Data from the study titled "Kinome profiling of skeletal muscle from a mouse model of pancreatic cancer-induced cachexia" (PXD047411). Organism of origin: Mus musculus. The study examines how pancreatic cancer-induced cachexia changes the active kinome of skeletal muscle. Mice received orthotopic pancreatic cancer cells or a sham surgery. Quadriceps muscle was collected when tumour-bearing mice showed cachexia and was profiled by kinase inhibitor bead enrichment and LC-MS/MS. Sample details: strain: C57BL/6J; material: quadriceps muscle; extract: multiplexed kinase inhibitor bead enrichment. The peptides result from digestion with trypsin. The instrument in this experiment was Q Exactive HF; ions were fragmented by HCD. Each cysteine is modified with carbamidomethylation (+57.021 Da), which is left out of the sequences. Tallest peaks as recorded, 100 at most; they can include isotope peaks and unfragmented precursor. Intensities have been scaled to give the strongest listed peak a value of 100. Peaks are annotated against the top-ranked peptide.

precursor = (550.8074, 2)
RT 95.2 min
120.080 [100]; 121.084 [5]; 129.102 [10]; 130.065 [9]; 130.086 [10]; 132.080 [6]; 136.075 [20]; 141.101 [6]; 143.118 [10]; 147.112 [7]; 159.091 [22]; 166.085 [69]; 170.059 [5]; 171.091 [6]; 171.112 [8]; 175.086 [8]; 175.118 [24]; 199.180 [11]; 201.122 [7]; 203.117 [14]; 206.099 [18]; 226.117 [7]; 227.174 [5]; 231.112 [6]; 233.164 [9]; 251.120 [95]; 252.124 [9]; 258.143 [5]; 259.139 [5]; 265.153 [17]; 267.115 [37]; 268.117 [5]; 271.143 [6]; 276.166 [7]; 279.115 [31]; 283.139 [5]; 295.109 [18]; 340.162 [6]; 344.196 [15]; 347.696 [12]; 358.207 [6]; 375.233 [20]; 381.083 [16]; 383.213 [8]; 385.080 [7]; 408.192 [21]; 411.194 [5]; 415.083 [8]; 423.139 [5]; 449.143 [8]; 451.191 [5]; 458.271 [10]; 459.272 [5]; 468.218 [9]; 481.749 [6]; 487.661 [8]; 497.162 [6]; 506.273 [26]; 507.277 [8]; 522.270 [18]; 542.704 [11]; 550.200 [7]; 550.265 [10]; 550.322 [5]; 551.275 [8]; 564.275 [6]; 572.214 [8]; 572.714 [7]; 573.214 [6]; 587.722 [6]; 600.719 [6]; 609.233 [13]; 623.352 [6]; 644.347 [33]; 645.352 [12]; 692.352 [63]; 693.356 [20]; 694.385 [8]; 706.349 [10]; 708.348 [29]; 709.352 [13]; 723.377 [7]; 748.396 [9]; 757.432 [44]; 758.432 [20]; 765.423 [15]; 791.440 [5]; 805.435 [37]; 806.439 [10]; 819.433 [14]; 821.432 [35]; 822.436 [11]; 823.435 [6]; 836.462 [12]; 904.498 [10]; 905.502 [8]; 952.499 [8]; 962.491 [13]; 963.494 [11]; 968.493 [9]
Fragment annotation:
- y(1) +F, 166.085
- y(2) +V, 265.153
- b(2) +LL, 227.174
- b(6), 623.352
- b(7) +A, 694.385
- b(8) +A, 765.423
- b(9) +A, 836.462
- b(8)-NH3, 748.396
- b(9)-NH3, 819.433
- a(2), 199.180
- imm. F, 120.080
- imm. F iso1, 121.084
Call: LLGPQNAAAVF (85%)
Modified residues: none
Calculated monoisotopic mass: 1099.6026 Da
Bond coverage: 6 of 10
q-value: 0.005
From protein: Myotilin (Myot, Q9JIF9)
Position in protein: 188-198
Neutral mass: 1099.600 Da
Peptide ends: one end was not made by the enzyme
Residues the ladder does not order: G3-N6